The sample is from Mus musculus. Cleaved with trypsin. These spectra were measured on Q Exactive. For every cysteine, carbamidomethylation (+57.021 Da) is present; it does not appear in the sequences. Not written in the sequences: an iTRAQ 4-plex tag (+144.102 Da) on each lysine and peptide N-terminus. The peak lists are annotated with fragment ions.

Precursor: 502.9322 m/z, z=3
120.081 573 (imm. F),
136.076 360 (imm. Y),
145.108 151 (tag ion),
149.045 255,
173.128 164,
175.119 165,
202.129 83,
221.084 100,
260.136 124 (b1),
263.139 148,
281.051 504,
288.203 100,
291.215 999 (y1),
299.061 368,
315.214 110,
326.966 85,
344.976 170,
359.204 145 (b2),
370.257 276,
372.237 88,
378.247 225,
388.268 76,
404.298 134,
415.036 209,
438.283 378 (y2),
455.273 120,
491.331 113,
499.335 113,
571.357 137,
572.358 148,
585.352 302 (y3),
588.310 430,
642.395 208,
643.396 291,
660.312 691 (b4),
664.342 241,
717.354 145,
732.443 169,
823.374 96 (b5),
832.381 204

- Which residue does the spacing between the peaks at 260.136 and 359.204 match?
  They sit 99.068 apart, and that matches valine (V) (residue mass 99.068).

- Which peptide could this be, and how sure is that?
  {"DVWDYVFFK": "very strong, 99%"}

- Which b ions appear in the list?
  b1, b2, b4 and b5.

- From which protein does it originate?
  Leucine--tRNA ligase, cytoplasmic (Lars1, Q8BMJ2), residues 635 to 643.

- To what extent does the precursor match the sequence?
  That is an error of -3.4 ppm, since the calculated m/z is 502.9339.

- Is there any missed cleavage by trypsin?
  There are none.